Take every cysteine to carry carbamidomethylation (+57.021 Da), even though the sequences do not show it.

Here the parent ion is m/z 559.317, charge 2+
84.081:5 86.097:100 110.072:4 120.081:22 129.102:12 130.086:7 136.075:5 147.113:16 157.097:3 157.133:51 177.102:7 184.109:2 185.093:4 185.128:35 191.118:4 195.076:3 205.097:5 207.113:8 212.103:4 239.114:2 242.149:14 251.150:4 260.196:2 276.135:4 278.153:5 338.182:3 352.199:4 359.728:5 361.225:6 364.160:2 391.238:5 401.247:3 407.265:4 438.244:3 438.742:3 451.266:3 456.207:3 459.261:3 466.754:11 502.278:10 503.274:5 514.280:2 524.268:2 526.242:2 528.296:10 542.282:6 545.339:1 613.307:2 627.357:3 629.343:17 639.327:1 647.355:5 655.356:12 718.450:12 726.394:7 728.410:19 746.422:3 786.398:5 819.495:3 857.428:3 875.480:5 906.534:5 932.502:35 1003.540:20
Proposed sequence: IAGFVTHLMK selected as M+1
Match probability: 90%
Chemical formula: C52H85N13O12S | Theoretical neutral mass: 1115.6161 Da | Cleavages seen: 9 of 9 | Neutral mass: 1116.619 Da (M+1 peak) | Stretches of unproven order: none
Fragment annotation:
- imm. K-NH3, 84.08
- imm. L/I, 86.10
- imm. H, 110.07
- imm. F, 120.08
- y1-H2O, 129.10
- y1-NH3, 130.09
- y1, 147.11
- a2, 157.13
- internal-GF-CO, 177.10
- b2, 185.13
- internal-GF, 205.10
- internal-TH, 239.11
- b3, 242.15
- internal-HL, 251.15
- internal-AGF, 276.14
- y2, 278.15
- internal-VTH, 338.18
- internal-THL, 352.20
- y3, 391.24
- y7++, 438.24
- y7++ M+1, 438.74
- internal-VTHL, 451.27
- y8++, 466.75
- y9++, 502.28
- y4, 528.30
- y5, 629.34
- b7, 726.39
- y6, 728.41
- y7, 875.48
- y8, 932.50
- y9, 1003.54
Further peaks fit a co-eluting peptide: NPSTPTIFIK, 2+, precursor 559.32. Ions: b2 212.10, y2 260.20, y3 407.27, y6 718.45, y7 819.50, y8 906.53

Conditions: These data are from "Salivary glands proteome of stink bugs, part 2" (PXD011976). Organism: Nezara viridula. Sample conditions: material: salivary glands; sex and stage: mature female; extract: soluble protein extract, trypsin digest. The proteins were cleaved with trypsin. Instrument used: Q Exactive Plus.